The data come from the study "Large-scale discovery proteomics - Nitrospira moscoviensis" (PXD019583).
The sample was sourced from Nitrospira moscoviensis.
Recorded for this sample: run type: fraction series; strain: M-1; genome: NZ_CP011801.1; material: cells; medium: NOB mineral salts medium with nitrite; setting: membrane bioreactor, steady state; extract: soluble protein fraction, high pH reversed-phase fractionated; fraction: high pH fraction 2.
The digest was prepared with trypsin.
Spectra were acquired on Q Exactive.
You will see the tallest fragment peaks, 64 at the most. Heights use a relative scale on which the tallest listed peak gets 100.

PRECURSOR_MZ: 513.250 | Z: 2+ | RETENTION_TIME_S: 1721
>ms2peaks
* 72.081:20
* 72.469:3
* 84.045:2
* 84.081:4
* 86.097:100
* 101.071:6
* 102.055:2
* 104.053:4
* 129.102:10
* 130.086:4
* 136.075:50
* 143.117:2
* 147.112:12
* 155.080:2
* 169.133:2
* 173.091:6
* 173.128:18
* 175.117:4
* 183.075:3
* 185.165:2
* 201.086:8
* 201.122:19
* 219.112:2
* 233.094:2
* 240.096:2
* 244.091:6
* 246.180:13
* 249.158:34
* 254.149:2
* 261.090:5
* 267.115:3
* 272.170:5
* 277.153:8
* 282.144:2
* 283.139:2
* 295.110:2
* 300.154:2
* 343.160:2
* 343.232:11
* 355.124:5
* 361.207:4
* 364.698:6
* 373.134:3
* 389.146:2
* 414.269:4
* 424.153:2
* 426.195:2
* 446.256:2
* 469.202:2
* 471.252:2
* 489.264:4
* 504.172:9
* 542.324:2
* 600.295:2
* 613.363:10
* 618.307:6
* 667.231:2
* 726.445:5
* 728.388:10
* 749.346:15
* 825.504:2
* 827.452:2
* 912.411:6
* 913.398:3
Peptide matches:
1) IYMEQDVK	99%
Calculated mass: 1024.4899 Da
Intensity explained: 70%
Bond coverage: 7 of 7
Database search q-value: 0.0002
Protein match: ATP-dependent zinc metalloprotease FtsH (ftsH, A0A0K2GHB2)
Location: 147-154
Observed mass: 1024.485 Da
Residues the ladder does not order: none
Assignments:
86.097	imm. L/I
136.075	imm. Y
249.158	a2
72.081	imm. V
749.346	y6
246.180	y2
147.112	y1
129.102	y1-H2O
504.172	internal MEQD
277.153	b2
101.071	imm. Q
618.307	y5
244.091	internal QD
912.411	y7
355.124	internal EQD-H2O
261.090	internal ME
489.264	y4
84.081	imm. K-NH3
361.207	y3
130.086	y1-NH3
104.053	imm. M
267.115	internal YM-CO
373.134	internal EQD
84.045	imm. E-H2O
295.110	internal YM
471.252	y4-H2O
389.146	internal MEQ
233.094	internal ME-CO
102.055	imm. E
343.160	internal QDV
424.153	internal YME
600.295	y5-H2O